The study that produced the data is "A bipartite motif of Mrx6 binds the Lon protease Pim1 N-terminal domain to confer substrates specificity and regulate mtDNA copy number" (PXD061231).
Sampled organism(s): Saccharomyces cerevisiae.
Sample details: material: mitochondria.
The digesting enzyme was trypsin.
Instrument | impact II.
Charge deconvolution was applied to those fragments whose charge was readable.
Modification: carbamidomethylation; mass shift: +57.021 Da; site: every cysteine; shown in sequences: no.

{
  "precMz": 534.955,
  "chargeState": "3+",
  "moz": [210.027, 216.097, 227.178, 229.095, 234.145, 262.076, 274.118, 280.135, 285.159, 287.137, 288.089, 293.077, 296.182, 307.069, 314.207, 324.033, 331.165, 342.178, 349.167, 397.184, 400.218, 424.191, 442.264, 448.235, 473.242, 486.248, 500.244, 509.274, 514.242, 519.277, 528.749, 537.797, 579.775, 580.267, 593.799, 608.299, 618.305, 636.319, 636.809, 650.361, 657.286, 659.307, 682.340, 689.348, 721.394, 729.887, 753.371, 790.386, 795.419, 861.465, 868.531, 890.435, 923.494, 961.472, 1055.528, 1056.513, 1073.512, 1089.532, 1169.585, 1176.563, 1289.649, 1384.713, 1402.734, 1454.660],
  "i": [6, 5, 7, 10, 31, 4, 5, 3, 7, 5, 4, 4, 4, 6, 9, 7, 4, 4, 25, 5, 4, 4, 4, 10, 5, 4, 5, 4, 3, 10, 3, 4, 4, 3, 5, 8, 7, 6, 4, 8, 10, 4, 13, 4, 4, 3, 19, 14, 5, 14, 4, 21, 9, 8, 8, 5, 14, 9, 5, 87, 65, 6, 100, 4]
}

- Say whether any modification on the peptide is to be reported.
  None to report.

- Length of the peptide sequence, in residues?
  15 residues in total.

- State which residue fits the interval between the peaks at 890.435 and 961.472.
  gap=71.037; residue=alanine (A); residue mass=71.037

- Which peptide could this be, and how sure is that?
  TVLLSQAHAYAVDSK
Estimated confidence: almost certain, 99%
Other contenders: none found

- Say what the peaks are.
  y2 (234.145), y4 (448.235), y5 (519.277), y6 (682.340), y7 (753.371), y8 (890.435), y9 (961.472), y10 (1089.532), y11 (1176.563), y12 (1289.649), y13 (1402.734), b3 (314.207), y11-H2O++ (579.775), y11-NH3++ (580.267), y12-H2O++ (636.319), y12-NH3++ (636.809), y13-H2O (1384.713), internal SQ (216.097), internal SQA (287.137), internal LSQA (400.218), internal SQAH (424.191), internal LLSQ (442.264)

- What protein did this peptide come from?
  Small ribosomal subunit protein mS29 (RSM23, Q01163), residues 157 to 171.